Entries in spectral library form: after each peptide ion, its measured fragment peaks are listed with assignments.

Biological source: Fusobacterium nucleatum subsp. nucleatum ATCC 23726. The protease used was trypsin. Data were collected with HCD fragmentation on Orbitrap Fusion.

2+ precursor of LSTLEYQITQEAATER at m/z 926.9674
173.445 5
175.119 15 y1
187.144 12 int. TL-CO
215.140 14 int. TL
243.135 16 int. LE
266.151 14
284.162 52 b3-H2O
292.131 12 int. YQ
302.173 13 b3
304.164 5 y2
326.173 7 int. TLE-H2O
344.184 10 int. TLE
387.263 5
395.195 8
397.246 7 b4-H2O
403.169 5
405.213 17 y3
406.205 9
413.205 12
421.176 5 int. EYQ
431.216 13 int. STLE
476.250 14 y4
508.278 5
526.291 6 b5-H2O
544.300 6 b5
547.287 24 y5
576.273 5
676.332 18 y6
787.363 5 y7-NH3
804.392 24 y7
905.440 100 y8
1018.525 70 y9
1128.581 7 y10-H2O
1129.560 16 y10-NH3
1146.585 63 y10
1309.647 77 y11
1420.684 5 y12-H2O
1421.678 8 y12-NH3
1438.694 38 y12
1551.777 7 y13
Reliability: 99%

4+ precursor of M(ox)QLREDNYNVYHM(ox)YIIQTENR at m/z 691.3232
173.427 21
173.465 16
175.119 10 y1
272.137 10 y2-NH3
289.163 31 y2
301.129 11 int. YH
418.206 19 y3
448.169 11 int. YHM(ox)
452.206 18 b7(2+)
519.254 77 y4
554.919 12
616.320 14
629.305 29 y5-H2O
630.292 35 y5-NH3
647.313 100 y5
725.358 14 b6-CH4SO
742.374 13
760.396 85 y6
789.362 13 b6
790.354 21 b12(2+)
802.421 22
824.364 10
831.877 18
839.404 10 b7-CH4SO
840.403 11 y13-NH3(2+)
863.873 32 b13(2+)
873.464 22
899.408 11
903.404 34 b7
913.406 12
937.398 11
945.408 28 b14(2+)
970.447 12
1001.942 10 b15(2+)
1002.456 14
1036.537 25 y8
1119.582 19 y9-CH4SO
1120.566 10
1279.580 11 b10
1442.650 11 b11
Reliability: 99%

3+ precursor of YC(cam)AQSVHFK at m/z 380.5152
110.071 18 imm. H
113.071 3
119.049 9
120.080 10 imm. F
129.102 10 y1-H2O
130.086 6 y1-NH3
133.043 11 imm. C(cam)
136.076 100 imm. Y
141.066 3
147.044 7
147.113 12 y1
159.058 2
173.437 5
181.097 14
183.077 3
187.054 7
200.103 2 int. AQ
204.080 17 int. C(cam)A-CO
207.113 6
218.150 4
232.076 5 int. C(cam)A
237.135 4 int. VH
257.141 8 y4-NH3(2+)
271.129 4
285.137 15 int. HF
294.183 13 y2
303.147 4
304.135 3
306.158 5 int. SVH-H2O
324.099 3 b2
324.170 10 int. SVH
364.694 4 y6-NH3(2+)
407.208 6
431.243 15 y3
435.204 8
448.257 5
530.314 3 y4
582.279 3
617.347 8 y5
728.384 7 y6-NH3
Reliability: 99%